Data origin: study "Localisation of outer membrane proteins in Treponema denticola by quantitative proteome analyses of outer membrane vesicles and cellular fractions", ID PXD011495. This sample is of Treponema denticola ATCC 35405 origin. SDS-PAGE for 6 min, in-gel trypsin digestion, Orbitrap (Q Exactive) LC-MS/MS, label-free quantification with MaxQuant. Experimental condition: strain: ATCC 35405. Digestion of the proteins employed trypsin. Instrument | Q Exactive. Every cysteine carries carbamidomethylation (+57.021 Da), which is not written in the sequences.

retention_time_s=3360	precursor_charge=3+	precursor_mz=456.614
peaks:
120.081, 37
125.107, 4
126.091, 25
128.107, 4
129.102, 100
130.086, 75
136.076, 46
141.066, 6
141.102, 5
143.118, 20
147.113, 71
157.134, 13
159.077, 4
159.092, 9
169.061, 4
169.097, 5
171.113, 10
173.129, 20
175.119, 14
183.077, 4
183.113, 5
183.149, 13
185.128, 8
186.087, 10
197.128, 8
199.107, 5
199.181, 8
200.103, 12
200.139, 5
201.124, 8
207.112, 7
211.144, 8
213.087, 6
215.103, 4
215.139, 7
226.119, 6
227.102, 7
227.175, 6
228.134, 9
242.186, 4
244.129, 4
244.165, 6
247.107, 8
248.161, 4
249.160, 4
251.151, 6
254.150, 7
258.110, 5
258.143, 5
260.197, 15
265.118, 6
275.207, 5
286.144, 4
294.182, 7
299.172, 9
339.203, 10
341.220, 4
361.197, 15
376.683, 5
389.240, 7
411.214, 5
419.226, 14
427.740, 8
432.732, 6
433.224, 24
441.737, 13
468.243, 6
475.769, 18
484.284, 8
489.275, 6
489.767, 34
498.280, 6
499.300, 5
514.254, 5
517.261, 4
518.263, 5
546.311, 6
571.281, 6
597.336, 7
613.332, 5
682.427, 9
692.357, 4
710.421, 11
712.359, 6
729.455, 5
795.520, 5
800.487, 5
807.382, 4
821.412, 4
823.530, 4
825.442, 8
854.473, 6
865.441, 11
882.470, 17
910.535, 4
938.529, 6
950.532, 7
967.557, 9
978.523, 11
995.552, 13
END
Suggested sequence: not identified